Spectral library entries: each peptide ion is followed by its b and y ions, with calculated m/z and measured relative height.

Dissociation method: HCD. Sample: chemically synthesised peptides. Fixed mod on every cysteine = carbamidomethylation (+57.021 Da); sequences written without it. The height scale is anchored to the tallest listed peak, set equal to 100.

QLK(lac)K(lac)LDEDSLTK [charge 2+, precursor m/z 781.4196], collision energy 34
147.113 48 y1
242.150 13 b2
248.160 38 y2
361.245 10 y3
442.266 38 b3
448.277 38 y4
563.304 19 y5
660.848 16 y10²⁺
692.346 28 y6
807.373 60 y7
920.457 100 y8
1120.573 86 y9
1320.689 45 y10
1433.773 5 y11

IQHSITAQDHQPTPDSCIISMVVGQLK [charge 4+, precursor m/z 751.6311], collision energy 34
147.113 9 y1
242.150 12 b2
260.197 15 y2
379.209 20 b3
387.731 1 y7²⁺
388.255 7 y3
445.277 55 y4
466.241 12 b4
486.576 1 b13³⁺
487.789 1 y9²⁺
544.345 54 y5
557.269 2 b15³⁺
566.281 2 b10²⁺
579.325 8 b5
586.280 5 b16³⁺
630.310 17 b11²⁺
643.414 44 y6
678.836 3 b12²⁺
680.373 4 b6
729.360 55 b13²⁺
774.454 34 y7
835.400 27 b15²⁺
861.486 100 y8
878.916 12 b16²⁺
958.931 35 b17²⁺
974.570 47 y9
994.495 7 b9
1015.473 17 b18²⁺
1072.016 3 b19²⁺
1087.654 7 y10
1115.531 3 b20²⁺
1131.554 7 b10
1259.613 28 b11
1457.713 8 b13

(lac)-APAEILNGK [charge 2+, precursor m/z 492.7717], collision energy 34
144.066 7 b1
147.113 17 y1
204.134 22 y2
241.118 17 b2
312.155 6 b3
318.177 43 y3
421.243 79 y8²⁺
431.261 38 y4
441.198 5 b4
544.345 32 y5
673.388 66 y6
744.425 100 y7
841.478 15 y8

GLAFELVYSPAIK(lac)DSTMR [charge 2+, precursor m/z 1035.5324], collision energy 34
171.113 29 b2
175.119 71 y1
242.150 56 b3
494.239 62 y4
518.261 14 b5
631.345 13 b6
809.382 21 y6
1090.556 100 y9
1177.588 74 y10
1340.651 79 y11
1439.720 37 y12

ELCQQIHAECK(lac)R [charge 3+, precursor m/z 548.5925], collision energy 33
175.119 100 y1
243.134 69 b2
375.235 24 y2
555.256 5 b9²⁺
635.271 5 b10²⁺

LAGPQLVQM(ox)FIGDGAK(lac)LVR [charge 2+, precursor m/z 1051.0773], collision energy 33
175.119 46 y1
185.128 4 b2
242.150 9 b3
274.187 9 y2
339.203 28 b4
387.271 18 y3
467.261 32 b5
580.345 15 b6
587.388 6 y4
679.414 10 b7
715.446 100 y6
830.473 14 y7
887.495 91 y8
1000.579 45 y9
1147.647 56 y10
1294.682 25 y11
1422.741 47 y12
1521.809 23 y13

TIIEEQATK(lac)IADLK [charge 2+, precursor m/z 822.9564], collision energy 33
147.113 49 y1
215.139 100 b2
260.197 32 y2
328.223 15 b3
375.224 14 y3
446.261 25 y4
559.345 22 y5
759.461 9 y6
860.509 27 y7
931.546 29 y8
1059.604 10 y9
1188.647 28 y10
1317.690 20 y11
1385.716 12 b12
1430.774 10 y12
1543.858 8 y13